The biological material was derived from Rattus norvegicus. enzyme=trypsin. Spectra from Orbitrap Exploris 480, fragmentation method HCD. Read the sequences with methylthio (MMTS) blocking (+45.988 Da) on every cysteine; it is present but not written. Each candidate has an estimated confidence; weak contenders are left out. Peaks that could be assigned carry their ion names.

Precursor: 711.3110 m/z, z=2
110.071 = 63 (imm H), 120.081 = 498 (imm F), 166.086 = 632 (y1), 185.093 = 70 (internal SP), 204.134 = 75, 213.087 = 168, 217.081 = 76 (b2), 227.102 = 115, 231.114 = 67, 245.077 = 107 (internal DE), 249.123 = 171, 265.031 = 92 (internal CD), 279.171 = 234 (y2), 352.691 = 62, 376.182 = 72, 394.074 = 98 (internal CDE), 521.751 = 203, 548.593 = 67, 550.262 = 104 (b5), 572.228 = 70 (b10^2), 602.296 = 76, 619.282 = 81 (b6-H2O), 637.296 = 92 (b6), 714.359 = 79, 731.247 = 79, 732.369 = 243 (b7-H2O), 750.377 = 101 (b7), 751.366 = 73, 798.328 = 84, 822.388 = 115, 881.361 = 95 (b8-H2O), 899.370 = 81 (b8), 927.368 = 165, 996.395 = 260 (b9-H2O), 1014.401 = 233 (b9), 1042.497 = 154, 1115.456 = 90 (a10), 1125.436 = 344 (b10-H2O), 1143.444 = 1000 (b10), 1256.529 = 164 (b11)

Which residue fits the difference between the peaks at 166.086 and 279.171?
That is a gap of 113.085, so it matches leucine or isoleucine (L/I) (residue mass 113.084).

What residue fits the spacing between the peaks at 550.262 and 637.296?
They sit 87.034 apart, and that matches serine (S) (residue mass 87.032).

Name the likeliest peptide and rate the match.
* ESPVHSICDELF (very high, 99%)